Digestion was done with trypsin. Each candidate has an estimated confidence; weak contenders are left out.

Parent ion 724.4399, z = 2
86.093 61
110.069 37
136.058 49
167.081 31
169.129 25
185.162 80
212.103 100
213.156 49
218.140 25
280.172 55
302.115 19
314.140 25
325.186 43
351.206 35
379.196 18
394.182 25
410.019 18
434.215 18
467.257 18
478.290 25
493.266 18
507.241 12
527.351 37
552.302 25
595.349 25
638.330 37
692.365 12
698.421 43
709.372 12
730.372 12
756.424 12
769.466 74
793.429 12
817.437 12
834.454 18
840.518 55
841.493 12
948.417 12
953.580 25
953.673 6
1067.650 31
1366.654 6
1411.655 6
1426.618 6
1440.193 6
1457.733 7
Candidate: VLAPNLAAGNPVIAK
How sure: moderate, 65%
Other candidates: VLAPNLAAGNPVLAK - very low, 35%
I/L variants: identical fragment masses.
Measured neutral mass: 1446.865 Da
Explained peaks under the best match: a2 185.16, b2 213.16, internal PNL 325.19, internal PNLAA 467.26, y5 527.35, y7 698.42, y8 769.47, y9 840.52, y10 953.58, y11 1067.65